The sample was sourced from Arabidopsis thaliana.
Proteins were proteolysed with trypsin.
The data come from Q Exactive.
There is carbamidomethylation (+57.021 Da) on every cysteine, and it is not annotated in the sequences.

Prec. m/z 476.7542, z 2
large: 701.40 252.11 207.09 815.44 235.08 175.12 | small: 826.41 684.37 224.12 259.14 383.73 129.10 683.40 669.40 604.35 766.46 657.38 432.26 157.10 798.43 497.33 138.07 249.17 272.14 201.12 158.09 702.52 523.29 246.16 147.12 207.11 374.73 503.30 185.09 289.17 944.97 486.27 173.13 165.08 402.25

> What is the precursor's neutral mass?
951.494 Da, i.e. (m/z − 1.00728) × 2.

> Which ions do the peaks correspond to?
175.12 y1 +R, 289.17 y2 +N, 402.25 y3 +L, 503.30 y4 +T, 604.35 y5 +T, 701.40 y6 +P, 815.44 y7 +N, 252.11 b2 +HN, 158.09 y1-NH3, 272.14 y2-NH3, 486.27 y4-NH3, 683.40 y6-H2O, 684.37 y6-NH3, 798.43 y7-NH3, 235.08 b2-NH3, 224.12 a2

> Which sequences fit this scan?
HNPTTLNR (99%)

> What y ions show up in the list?
y1, y2, y3, y4, y5, y6 and y7.

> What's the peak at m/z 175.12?
That's y1 at m/z 175.12, in other words the last residue (R), charge 1+.

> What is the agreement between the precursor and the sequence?
Compared with the calculated m/z (476.7516), the error amounts to +5.5 ppm.

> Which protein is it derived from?
Peptide methionine sulfoxide reductase A2 (MRSA2, Q9LY15), residues 127 to 134.